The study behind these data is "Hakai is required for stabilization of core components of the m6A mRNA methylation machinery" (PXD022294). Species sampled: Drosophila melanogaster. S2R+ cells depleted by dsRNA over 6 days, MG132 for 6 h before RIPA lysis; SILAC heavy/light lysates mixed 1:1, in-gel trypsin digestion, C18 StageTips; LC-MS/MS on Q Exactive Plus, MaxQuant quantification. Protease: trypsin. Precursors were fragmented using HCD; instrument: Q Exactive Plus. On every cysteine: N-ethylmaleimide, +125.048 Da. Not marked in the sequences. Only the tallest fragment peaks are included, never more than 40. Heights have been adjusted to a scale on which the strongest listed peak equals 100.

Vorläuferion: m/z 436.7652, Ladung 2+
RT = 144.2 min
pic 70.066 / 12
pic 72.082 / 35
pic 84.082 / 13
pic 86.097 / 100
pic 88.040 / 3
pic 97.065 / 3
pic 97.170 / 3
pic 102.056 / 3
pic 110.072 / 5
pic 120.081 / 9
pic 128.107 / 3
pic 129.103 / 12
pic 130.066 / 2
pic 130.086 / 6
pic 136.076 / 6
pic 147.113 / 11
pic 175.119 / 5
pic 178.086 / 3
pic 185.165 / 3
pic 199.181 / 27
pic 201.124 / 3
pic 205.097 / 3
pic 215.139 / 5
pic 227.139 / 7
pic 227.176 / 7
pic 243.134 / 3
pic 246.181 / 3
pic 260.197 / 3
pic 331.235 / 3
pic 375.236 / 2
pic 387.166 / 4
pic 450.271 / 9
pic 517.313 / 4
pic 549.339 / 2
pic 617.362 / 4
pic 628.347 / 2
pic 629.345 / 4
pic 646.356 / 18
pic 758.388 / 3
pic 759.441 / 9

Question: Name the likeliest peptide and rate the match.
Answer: LLEWALK
Conf.: firm, 99%
Other possibilities: none

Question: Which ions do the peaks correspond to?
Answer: 84.082 imm. K-NH3 | 86.097 imm. L/I | 102.056 imm. E | 129.103 y1-H2O | 130.086 y1-NH3 | 147.113 y1 | 199.181 a2 | 215.139 int. LE-CO | 227.176 b2 | 243.134 int. LE | 260.197 y2 | 331.235 y3 | 387.166 int. EWA | 517.313 y4 | 628.347 y5-H2O | 646.356 y5 | 759.441 y6